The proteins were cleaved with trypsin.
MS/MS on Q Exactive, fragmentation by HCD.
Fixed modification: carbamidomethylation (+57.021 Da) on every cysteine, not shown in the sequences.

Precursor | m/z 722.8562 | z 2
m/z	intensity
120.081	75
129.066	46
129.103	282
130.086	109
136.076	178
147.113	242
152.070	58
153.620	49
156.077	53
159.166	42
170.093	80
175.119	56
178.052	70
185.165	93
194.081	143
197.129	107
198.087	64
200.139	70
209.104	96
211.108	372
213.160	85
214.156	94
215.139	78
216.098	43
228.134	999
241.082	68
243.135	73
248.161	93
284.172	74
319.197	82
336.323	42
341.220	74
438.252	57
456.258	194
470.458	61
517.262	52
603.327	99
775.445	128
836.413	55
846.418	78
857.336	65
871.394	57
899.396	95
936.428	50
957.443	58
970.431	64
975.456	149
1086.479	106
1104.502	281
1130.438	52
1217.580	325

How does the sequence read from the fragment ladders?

The neutral mass is 1443.698 Da for the 2+ precursor at m/z 722.8562.

y ions read from the C-terminal end; the starting point is water plus a proton (19.018):
y1 147.113: +128.095 = K
y2 248.161: +101.048 = T
y3 319.197: +71.036 = A
y4 456.258: +137.061 = H
y5 603.327: +147.069 = F
y7 846.418: +243.091 = a gap consistent with D + Q, or E + N, or G + W
y8 975.456: +129.038 = E
y9 1104.502: +129.046 = E
y10 1217.580: +113.078 = L/I
From the end of the y ladder to the whole peptide (MH+): 227.13 = a gap consistent with A + R, or L/I + N, or Q + V

Start at 1.007 (a proton) and follow the b series from the N-terminus:
b2 228.134: +227.127 = a gap consistent with A + R, or L/I + N, or Q + V
b3 341.220: +113.086 = L/I

That gives [227.127 Da]LEE[243.091 Da]FHATK; these steps do not settle the rest. Mass does not tell L from I, so L stands for either.

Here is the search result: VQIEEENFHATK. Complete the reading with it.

VQ accounts for the 227.127 gap (calc. 227.127).
EN accounts for the 243.091 gap (calc. 243.086).
Peptide mass: 1443.699 Da (calculated).

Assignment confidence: secure
Peaks accounted for: y1 +K (147.113); y2 +T (248.161); y3 +A (319.197); y4 +H (456.258); y5 +F (603.327); y7 +EN (846.418); y8 +E (975.456); y9 +E (1104.502); y10 +I (1217.580); b2 +VQ (228.134); b3 +I (341.220); y1-H2O (129.103); y1-NH3 (130.086); y4-H2O (438.252); y8-H2O (957.443); y9-H2O (1086.479); b2-NH3 (211.108); a2 (200.139); HA internal (209.104); IE-CO internal (215.139); IE internal (243.135); immonium F (120.081)